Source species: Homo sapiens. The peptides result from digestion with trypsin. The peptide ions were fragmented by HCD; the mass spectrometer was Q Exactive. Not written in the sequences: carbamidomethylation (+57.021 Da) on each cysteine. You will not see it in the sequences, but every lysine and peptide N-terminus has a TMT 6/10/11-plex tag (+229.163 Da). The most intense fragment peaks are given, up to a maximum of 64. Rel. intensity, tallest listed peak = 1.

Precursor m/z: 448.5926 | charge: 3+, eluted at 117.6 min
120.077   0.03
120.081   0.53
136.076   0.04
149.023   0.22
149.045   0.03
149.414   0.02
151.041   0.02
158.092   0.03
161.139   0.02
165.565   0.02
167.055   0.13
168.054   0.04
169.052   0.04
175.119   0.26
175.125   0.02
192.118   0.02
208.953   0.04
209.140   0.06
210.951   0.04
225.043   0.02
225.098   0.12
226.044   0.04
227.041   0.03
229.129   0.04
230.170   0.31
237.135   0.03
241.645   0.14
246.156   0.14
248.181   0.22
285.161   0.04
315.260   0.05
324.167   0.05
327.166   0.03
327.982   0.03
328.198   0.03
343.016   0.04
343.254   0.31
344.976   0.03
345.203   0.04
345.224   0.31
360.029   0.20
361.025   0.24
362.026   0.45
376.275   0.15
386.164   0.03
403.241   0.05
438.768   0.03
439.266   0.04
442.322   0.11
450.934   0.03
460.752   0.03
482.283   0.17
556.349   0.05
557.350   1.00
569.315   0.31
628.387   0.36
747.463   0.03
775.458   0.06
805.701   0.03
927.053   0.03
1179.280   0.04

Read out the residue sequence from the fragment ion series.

Charge 3+ and m/z 448.5926 put the neutral mass of the precursor at 1342.756 Da.

y series from the C-terminal end, starting value H2O + H+ (19.018):
y1 175.119: +156.101 = R
y2 246.156: +71.037 = A
y3 345.224: +99.068 = V
y4 482.283: +137.059 = H
y5 569.315: +87.032 = S
Between the last y ion and the whole peptide (MH+): 774.45 = a gap of unknown composition

b ions: N-terminus first, starting mass one proton (1.007):
b1 343.254: +342.247 = L/I with the terminal +229.16
b2 442.322: +99.068 = V
b3 557.350: +115.028 = D
b4 628.387: +71.037 = A
b5 775.458: +147.071 = F

The peptide comes out as LVDAFSHVAR, calculated mass 1342.756 Da. The mass differences alone cannot distinguish L from I.

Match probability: 99%
Peak labels:
y1: 175.12
y2: 246.16
y3: 345.22
y4: 482.28
y4++: 241.65
y5: 569.32
y5++: 285.16
b1: 343.25
b2: 442.32
b3: 557.35
b4: 628.39
b5: 775.46
y1-NH3: 158.09
y2-NH3: 229.13
y3-NH3: 328.20
a1: 315.26
a5: 747.46
int. HV-CO: 209.14
int. SH: 225.10
int. HV: 237.14
int. SHV: 324.17
immonium F: 120.08
cleaved tag: 230.17